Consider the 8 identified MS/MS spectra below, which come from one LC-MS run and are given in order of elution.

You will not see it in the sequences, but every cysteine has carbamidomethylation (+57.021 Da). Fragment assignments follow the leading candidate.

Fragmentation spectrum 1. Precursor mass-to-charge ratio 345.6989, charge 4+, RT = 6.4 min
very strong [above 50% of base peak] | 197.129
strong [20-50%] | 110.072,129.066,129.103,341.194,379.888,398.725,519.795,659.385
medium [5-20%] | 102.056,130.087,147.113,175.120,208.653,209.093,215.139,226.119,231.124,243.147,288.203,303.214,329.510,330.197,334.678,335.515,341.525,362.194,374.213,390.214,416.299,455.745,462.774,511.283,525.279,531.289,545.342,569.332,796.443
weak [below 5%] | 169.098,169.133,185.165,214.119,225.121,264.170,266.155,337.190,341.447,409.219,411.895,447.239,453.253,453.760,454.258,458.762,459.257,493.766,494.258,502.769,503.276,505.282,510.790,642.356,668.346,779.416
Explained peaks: 147.113 [y1] | 303.214 [y2] | 416.299 [y3] | 208.653 [y3^2] | 545.342 [y4] | 659.385 [y5] | 330.197 [y5^2] | 796.443 [y6] | 398.725 [y6^2] | 266.155 [y6^3] | 462.774 [y7^2] | 519.795 [y8^2] | 569.332 [y9^2] | 379.888 [y9^3] | 411.895 [b10^3] | 129.103 [y1-H2O] | 130.087 [y1-NH3] | 264.170 [y4-H2O^2] | 642.356 [y5-NH3] | 779.416 [y6-NH3] | 390.214 [y6-NH3^2] | 454.258 [y7-NH3^2] | 510.790 [y8-H2O^2] | 511.283 [y8-NH3^2] | 225.121 [b2-H2O] | 409.219 [b7-H2O^2] | 102.056 [a1] | 215.139 [a2] | 341.194 [parent-H2O^4] | 341.447 [parent-NH3^4] | 214.119 [internal VN] | 243.147 [internal NK] | 110.072 [immonium H]
Top candidate: EIVNKHNELRK
ID confidence: 99%
Theoretical neutral mass: 1378.7681 Da
Taxon: Homo sapiens
Residues the ladder does not order: E1-I2

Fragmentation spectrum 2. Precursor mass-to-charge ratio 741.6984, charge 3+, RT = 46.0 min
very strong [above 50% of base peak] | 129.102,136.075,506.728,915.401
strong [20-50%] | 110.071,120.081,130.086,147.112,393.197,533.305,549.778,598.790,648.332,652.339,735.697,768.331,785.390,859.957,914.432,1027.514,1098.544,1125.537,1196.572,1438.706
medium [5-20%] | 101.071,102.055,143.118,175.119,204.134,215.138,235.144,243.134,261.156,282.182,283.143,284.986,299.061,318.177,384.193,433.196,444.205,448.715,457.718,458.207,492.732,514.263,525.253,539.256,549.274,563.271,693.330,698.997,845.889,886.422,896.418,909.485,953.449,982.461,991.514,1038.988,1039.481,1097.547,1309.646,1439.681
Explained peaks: 147.112 [y1] | 261.156 [y2] | 318.177 [y3] | 533.305 [y5] | 648.332 [y6] | 785.390 [y7] | 393.197 [y7^2] | 914.432 [y8] | 457.718 [y8^2] | 1027.514 [y9] | 514.263 [y9^2] | 1098.544 [y10] | 549.778 [y10^2] | 768.331 [b6] | 915.401 [b7] | 458.207 [b7^2] | 506.728 [b8^2] | 1125.537 [b9] | 563.271 [b9^2] | 1196.572 [b10] | 598.790 [b10^2] | 1309.646 [b11] | 1438.706 [b12] | 845.889 [b14^2] | 953.449 [b16^2] | 1038.988 [b18^2] | 129.102 [y1-H2O] | 130.086 [y1-NH3] | 384.193 [y7-H2O^2] | 896.418 [y8-H2O] | 448.715 [y8-H2O^2] | 283.143 [a2] | 1097.547 [a9] | 735.697 [parent-H2O^3] | 215.138 [internal LE-CO] | 243.134 [internal LE] | 282.182 [internal PIA] | 102.055 [immonium E] | 110.071 [immonium H] | 120.081 [immonium F] | 136.075 [immonium Y] | 1039.481 [b18^2 isotope]
Top candidate: FYERGDFPIALEHDSKGNK
ID confidence: 99%
Theoretical neutral mass: 2222.0756 Da
Taxon: Homo sapiens
Residues the ladder does not order: F1-D6, S15-K16

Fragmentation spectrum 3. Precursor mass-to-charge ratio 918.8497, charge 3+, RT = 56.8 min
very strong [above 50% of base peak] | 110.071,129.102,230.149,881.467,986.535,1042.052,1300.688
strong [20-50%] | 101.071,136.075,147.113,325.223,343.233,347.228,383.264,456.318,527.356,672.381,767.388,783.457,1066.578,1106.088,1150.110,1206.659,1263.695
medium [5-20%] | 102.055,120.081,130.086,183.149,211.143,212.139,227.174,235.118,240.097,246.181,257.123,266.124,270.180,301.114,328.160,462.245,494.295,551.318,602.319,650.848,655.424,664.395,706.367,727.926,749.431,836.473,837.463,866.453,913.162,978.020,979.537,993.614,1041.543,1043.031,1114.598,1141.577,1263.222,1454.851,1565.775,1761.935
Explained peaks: 147.113 [y1] | 246.181 [y2] | 347.228 [y3] | 494.295 [y4] | 551.318 [y5] | 767.388 [y7] | 866.453 [y8] | 979.537 [y9] | 1066.578 [y10] | 602.319 [y11^2] | 1300.688 [y12] | 650.848 [y12^2] | 1761.935 [y16] | 881.467 [y16^2] | 986.535 [y18^2] | 1114.598 [y20^2] | 1150.110 [y21^2] | 1206.659 [y22^2] | 230.149 [b2] | 343.233 [b3] | 456.318 [b4] | 527.356 [b5] | 993.614 [b9] | 1454.851 [b13] | 727.926 [b13^2] | 129.102 [y1-H2O] | 130.086 [y1-NH3] | 706.367 [y13-NH3^2] | 978.020 [y18-NH3^2] | 1042.052 [y19-NH3^2] | 1106.088 [y20-NH3^2] | 212.139 [b2-H2O] | 325.223 [b3-H2O] | 836.473 [b15-NH3^2] | 913.162 [parent-NH3^3] | 183.149 [internal PL-CO] | 211.143 [internal PL] | 227.174 [internal LL] | 235.118 [internal PH] | 257.123 [internal QQ] | 266.124 [internal HQ] | 328.160 [internal AQQ] | 462.245 [internal PVHQ] | 672.381 [internal PLPVHQ] | 101.071 [immonium Q] | 102.055 [immonium E] | 110.071 [immonium H] | 120.081 [immonium F]
Top candidate: TKLLAQQPLPVHQPHSLVSEGFTVK
ID confidence: 99%
Theoretical neutral mass: 2753.5228 Da
Taxon: Homo sapiens
Residues the ladder does not order: T1-K2, P8-L9, P10-Q13, S19-E20

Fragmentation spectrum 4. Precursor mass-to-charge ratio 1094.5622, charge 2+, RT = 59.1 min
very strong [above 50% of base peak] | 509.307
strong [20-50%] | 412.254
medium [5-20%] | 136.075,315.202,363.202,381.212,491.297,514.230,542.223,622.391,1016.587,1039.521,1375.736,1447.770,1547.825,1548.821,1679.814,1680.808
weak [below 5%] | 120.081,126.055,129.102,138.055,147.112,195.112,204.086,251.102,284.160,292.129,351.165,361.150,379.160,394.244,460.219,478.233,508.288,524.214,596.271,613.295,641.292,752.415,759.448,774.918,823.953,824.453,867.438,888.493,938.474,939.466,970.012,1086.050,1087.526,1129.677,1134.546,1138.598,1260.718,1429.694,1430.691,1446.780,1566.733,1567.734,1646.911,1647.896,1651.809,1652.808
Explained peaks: 147.112 [y1] | 315.202 [y3] | 412.254 [y4] | 509.307 [y5] | 622.391 [y6] | 759.448 [y7] | 888.493 [y8] | 1016.587 [y9] | 1129.677 [y10] | 1260.718 [y11] | 1375.736 [y12] | 1446.780 [y13] | 1547.825 [y14] | 823.953 [y15^2] | 251.102 [b2] | 542.223 [b5] | 641.292 [b6] | 1566.733 [b14] | 1679.814 [b15] | 129.102 [y1-H2O] | 394.244 [y4-H2O] | 524.214 [b5-H2O] | 514.230 [a5] | 613.295 [a6] | 1651.809 [a15] | 1086.050 [parent-NH3^2] | 195.112 [internal PP] | 292.129 [internal SGF] | 363.202 [internal PPPA] | 379.160 [internal SSGF] | 508.288 [internal IKEH] | 120.081 [immonium F] | 136.075 [immonium Y] | 824.453 [y15^2 isotope] | 1548.821 [y14 isotope] | 1567.734 [b14 isotope] | 1652.808 [a15 isotope] | 1680.808 [b15 isotope]
Top candidate: YSSGFVTADMIKEHLPPPAK
ID confidence: 99%
Theoretical neutral mass: 2187.1034 Da
Taxon: Homo sapiens
Residues the ladder does not order: Y1-S2, S3-F5, P18-A19

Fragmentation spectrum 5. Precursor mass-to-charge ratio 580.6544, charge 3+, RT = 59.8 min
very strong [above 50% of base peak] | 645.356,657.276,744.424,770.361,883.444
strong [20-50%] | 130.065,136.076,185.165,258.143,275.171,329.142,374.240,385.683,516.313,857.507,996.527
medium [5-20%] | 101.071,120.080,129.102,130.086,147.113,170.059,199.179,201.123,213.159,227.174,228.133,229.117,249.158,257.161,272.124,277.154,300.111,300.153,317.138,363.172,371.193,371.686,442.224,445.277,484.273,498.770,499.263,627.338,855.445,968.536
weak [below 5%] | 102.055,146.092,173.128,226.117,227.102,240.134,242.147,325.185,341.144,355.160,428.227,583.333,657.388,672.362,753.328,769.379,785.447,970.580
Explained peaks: 147.113 [y1] | 275.171 [y2] | 374.240 [y3] | 445.277 [y4] | 516.313 [y5] | 645.356 [y6] | 744.424 [y7] | 857.507 [y8] | 317.138 [b2] | 657.276 [b5] | 329.142 [b5^2] | 770.361 [b6] | 385.683 [b6^2] | 883.444 [b7] | 442.224 [b7^2] | 996.527 [b8] | 498.770 [b8^2] | 129.102 [y1-H2O] | 130.086 [y1-NH3] | 257.161 [y2-H2O] | 258.143 [y2-NH3] | 300.111 [b2-NH3] | 753.328 [b6-NH3] | 855.445 [a7] | 968.536 [a8] | 185.165 [internal LV-CO] | 199.179 [internal LL-CO] | 201.123 [internal DL-CO] | 213.159 [internal LV] | 226.117 [internal PQ] | 227.174 [internal LL] | 228.133 [internal VQ] | 229.117 [internal DL] | 242.147 [internal AAV] | 272.124 [internal EAA] | 300.153 [internal VEA] | 341.144 [internal PQD] | 371.193 [internal VEAA] | 101.071 [immonium Q] | 102.055 [immonium E]
Top candidate: CRPQDLLLVEAAVQK
ID confidence: 99%
Theoretical neutral mass: 1738.9400 Da
Taxon: Homo sapiens
Residues the ladder does not order: C1-R2, P3-D5

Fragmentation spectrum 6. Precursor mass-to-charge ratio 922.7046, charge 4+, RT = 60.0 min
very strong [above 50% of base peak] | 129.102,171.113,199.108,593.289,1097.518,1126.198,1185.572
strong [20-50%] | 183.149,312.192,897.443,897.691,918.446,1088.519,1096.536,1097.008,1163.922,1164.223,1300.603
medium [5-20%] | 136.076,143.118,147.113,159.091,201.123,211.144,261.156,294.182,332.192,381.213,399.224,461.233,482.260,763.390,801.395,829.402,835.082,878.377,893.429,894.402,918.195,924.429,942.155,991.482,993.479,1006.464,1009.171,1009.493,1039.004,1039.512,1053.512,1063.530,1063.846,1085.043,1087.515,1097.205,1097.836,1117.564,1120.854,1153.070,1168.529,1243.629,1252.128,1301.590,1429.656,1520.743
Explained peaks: 147.113 [y1] | 261.156 [y2] | 332.192 [y3] | 461.233 [y4] | 878.377 [y7] | 991.482 [y8] | 1088.519 [y9] | 1185.572 [y10] | 593.289 [y10^2] | 1300.603 [y11] | 1009.171 [y26^3] | 1063.530 [y27^3] | 1097.205 [y28^3] | 1126.198 [y29^3] | 1163.922 [y30^3] | 897.443 [y31^4] | 199.108 [b2] | 312.192 [b3] | 399.224 [b4] | 1252.128 [b22^2] | 835.082 [b22^3] | 129.102 [y1-H2O] | 1168.529 [y10-NH3] | 294.182 [b3-H2O] | 381.213 [b4-H2O] | 482.260 [b5-H2O] | 171.113 [a2] | 918.195 [parent-H2O^4] | 918.446 [parent-NH3^4] | 183.149 [internal PI-CO] | 201.123 [internal IS] | 211.144 [internal PI] | 136.076 [immonium Y] | 159.091 [immonium W] | 897.691 [y31^4 isotope]
Top candidate: TPISTYSDSYRAPTSIKEVYKDPPLCAWEANK
ID confidence: 90%
Theoretical neutral mass: 3686.7927 Da
Taxon: Homo sapiens
Residues the ladder does not order: S7-K21, C26-W28

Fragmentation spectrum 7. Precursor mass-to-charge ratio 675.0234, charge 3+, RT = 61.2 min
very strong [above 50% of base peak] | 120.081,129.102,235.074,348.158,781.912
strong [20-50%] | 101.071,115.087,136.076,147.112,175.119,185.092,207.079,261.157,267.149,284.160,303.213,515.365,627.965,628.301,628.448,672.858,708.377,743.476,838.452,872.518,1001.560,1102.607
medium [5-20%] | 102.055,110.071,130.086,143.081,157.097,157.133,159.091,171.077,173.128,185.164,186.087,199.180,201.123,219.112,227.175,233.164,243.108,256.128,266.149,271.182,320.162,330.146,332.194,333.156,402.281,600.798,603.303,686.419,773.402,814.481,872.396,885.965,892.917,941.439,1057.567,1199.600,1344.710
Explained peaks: 147.112 [y1] | 303.213 [y2] | 402.281 [y3] | 515.365 [y4] | 628.448 [y5] | 743.476 [y6] | 872.518 [y7] | 1001.560 [y8] | 1102.607 [y9] | 1344.710 [y11] | 672.858 [y11^2] | 708.377 [y12^2] | 781.912 [y13^2] | 838.452 [y14^2] | 235.074 [b2] | 348.158 [b3] | 129.102 [y1-H2O] | 130.086 [y1-NH3] | 773.402 [y13-NH3^2] | 171.077 [b2-CH4SO] | 284.160 [b3-CH4SO] | 330.146 [b3-H2O] | 207.079 [a2] | 320.162 [a3] | 173.128 [internal SL-CO] | 186.087 [internal AN] | 199.180 [internal LI-CO] | 201.123 [internal SL] | 219.112 [internal FA] | 227.175 [internal LI] | 233.164 [internal IF-CO] | 243.108 [internal NQ] | 261.157 [internal IF] | 332.194 [internal IFA] | 333.156 [internal FAN] | 101.071 [immonium Q] | 102.055 [immonium E] | 120.081 [immonium F]
Top candidate: M[+15.9949]SLIFANQTEEDILVRK
ID confidence: 99%
Theoretical neutral mass: 2022.0456 Da
Taxon: Homo sapiens
Residues the ladder does not order: M1-S2, N7-Q8

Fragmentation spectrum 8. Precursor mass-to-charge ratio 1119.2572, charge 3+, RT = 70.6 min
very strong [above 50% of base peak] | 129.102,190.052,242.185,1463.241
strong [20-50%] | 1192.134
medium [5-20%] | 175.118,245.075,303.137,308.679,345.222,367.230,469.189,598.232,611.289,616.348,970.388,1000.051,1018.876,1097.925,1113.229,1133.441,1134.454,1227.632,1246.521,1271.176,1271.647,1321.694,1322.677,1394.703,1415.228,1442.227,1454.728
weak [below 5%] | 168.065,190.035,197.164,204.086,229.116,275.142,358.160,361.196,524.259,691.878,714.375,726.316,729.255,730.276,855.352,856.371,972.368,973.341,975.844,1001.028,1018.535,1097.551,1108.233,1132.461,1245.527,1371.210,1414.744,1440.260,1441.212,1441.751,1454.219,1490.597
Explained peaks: 175.118 [y1] | 345.222 [y3] | 616.348 [y5] | 308.679 [y5^2] | 691.878 [y12^2] | 1000.051 [y18^2] | 1192.134 [y22^2] | 1227.632 [y23^2] | 1271.176 [y24^2] | 1321.694 [y25^2] | 1371.210 [y26^2] | 1414.744 [y27^2] | 975.844 [y28^3] | 190.052 [b1] | 303.137 [b2] | 714.375 [b6] | 367.230 [b3-CH4SO] | 1440.260 [b27-NH3^2] | 275.142 [a2] | 1097.925 [parent-CH4SO^3]
Top candidate: [+42.0106]-M[+15.9949]LKPSVTSAPTADMATLTVVQPLTLDRDVAR
ID confidence: 90%
Theoretical neutral mass: 3354.7527 Da
Taxon: Homo sapiens
Residues the ladder does not order: P10-D13, M14-V19, V20-D26, R27-D28, V29-A30

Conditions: The sample was obtained from Homo sapiens. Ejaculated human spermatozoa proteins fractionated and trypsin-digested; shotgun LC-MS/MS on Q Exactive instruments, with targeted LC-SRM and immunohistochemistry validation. The sample: material: ejaculated spermatozoa. Proteins were cut into peptides with trypsin. The technique used to fragment the peptides was HCD.